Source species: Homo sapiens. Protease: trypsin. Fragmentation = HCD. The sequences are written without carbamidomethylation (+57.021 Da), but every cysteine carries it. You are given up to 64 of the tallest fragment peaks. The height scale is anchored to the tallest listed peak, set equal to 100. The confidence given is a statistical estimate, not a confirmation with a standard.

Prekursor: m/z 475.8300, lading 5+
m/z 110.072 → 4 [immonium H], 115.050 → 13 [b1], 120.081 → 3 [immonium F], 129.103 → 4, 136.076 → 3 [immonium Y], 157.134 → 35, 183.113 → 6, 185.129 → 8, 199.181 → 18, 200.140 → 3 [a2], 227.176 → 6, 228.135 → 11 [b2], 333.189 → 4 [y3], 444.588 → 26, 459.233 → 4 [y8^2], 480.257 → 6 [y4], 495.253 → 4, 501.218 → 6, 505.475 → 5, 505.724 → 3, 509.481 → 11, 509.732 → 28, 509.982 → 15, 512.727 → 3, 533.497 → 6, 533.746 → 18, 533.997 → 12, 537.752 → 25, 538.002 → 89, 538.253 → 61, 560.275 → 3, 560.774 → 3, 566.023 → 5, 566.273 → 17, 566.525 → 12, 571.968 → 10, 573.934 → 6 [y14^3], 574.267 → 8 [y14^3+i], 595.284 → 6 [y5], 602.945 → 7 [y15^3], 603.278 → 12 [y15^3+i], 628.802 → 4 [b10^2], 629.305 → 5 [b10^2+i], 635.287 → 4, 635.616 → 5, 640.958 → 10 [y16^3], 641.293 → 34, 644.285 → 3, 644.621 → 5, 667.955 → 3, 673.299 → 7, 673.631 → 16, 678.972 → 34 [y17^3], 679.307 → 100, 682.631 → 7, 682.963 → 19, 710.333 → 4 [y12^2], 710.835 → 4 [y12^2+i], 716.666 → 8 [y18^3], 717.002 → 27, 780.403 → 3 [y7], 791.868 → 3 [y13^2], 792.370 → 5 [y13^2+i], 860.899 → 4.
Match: (carb)-ALLNNSHYYHMAHGKDFASR
Confidence: confident, 99%
Runners-up: none
PTMs: carbamylation on the N-terminus | Formula: C104H151N33O30S | Precursor mass error: +4.7 ppm | Share of listed intensity explained: 20% | From protein: Dihydrolipoyl dehydrogenase, mitochondrial (DLD, P09622) | Protein's organism: Homo sapiens